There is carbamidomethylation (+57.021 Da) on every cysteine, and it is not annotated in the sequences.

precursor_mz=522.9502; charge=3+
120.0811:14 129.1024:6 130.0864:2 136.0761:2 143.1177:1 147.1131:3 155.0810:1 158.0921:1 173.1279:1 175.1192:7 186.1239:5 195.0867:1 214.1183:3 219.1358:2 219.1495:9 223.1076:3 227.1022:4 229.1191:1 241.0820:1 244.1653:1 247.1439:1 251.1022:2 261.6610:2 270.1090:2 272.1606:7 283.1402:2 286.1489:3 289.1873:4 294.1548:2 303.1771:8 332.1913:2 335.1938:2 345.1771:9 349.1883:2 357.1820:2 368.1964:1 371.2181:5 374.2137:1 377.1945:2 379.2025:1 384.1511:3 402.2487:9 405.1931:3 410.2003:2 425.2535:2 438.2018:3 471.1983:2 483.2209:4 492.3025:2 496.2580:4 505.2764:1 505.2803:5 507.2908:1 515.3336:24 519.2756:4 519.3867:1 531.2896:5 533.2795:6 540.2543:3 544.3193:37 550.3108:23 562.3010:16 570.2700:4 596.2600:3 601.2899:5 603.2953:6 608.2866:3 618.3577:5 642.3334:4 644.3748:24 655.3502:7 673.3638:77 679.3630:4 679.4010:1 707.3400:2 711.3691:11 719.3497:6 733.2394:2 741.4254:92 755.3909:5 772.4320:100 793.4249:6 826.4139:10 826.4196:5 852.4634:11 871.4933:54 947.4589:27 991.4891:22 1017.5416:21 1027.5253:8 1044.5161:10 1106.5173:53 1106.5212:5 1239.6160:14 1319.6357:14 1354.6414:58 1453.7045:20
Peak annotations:
y(1) 175.1192
y(3) 303.1771
y(4) 402.2487
y(5) 515.3336
y(6) 644.3748
y(7) 741.4254
y(7)++ 371.2181
y(9) 1017.5416
b(5) 550.3108
b(6)++ 349.1883
b(7) 826.4196
y(1)-NH3 158.0921
y(3)-NH3 286.1489
y(8)-H2O 852.4634
y(13)-NH3++ 711.3691
b(2)-H2O++ 120.0811
b(5)-NH3 533.2795
b(6)-H2O 679.3630
b(7)-NH3++ 405.1931
int VGH 294.1548
int GHFE 471.1983
Possible peptides:
1. KQVGHFEPELVAGR (prob. 99%)
Chemical formula: C70H111N21O20 | Monoisotopic mass: 1565.8314 Da | Matched intensity: 28% | Bonds covered: 8 of 13 | Residues the ladder does not order: K1-H5, A12-G13

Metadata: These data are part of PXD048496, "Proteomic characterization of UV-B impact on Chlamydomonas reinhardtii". Sample origin: Chlamydomonas reinhardtii. The sample: material: cells, membrane-enriched pellet; treatment: control (UV-B blocked); time: 16 h; medium: High Salt Medium. The digesting enzyme was trypsin. Instrument for these spectra: Q Exactive HF.